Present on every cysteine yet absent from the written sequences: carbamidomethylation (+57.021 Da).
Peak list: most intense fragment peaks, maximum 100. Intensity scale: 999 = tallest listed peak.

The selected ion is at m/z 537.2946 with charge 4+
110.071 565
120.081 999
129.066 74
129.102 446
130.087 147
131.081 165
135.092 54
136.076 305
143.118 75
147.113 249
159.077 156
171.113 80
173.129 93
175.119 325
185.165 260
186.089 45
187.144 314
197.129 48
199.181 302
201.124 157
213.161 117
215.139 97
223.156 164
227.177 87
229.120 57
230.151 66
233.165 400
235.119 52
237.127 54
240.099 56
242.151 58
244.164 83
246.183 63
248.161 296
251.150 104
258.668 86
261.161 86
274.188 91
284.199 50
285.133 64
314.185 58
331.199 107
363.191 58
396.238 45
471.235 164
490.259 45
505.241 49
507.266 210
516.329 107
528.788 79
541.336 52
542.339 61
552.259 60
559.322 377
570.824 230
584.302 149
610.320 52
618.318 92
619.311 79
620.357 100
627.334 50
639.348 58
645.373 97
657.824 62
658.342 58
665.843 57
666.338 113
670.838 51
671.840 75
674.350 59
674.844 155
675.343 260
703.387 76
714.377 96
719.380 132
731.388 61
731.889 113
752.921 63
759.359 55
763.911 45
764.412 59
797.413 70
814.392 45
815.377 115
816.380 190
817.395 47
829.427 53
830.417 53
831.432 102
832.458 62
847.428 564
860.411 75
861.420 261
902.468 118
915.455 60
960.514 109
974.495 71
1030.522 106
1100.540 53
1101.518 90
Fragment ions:
175.119 y1
274.188 y2
230.151 y4^2
516.329 y5
258.668 y5^2
645.373 y6
831.432 y8
902.468 y9
1030.522 y10
584.302 y11^2
657.824 y12^2
714.377 y13^2
763.911 y14^2
251.150 b2
507.266 b4
620.357 b5
314.185 y6-H2O^2
814.392 y8-NH3
223.156 a2
110.071 imm. H
120.081 imm. F
764.412 y14^2 isotope
Call: HIQQIVLFHQAGEEGGKVR, near certain
Formula: C95H152N30O27
Theoretical neutral mass: 2145.1443 Da
Mass error: +2.3 ppm
Explained intensity: 28%
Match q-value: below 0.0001
From protein: Coiled-coil domain-containing protein 80 (CCDC80, Q76M96)
Protein's organism: Homo sapiens
Measured neutral mass: 2145.149 Da

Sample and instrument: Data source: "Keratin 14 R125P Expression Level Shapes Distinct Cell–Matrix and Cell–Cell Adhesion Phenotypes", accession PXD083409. Organism of origin: Homo sapiens. Experimental condition: material: integrin adhesion complexes from keratinocytes; time: 72 h culture; extract: DTBP-crosslinked integrin adhesion complex isolation, in-gel trypsin digestion. Protease used: trypsin. The mass spectrometer was Q Exactive HF.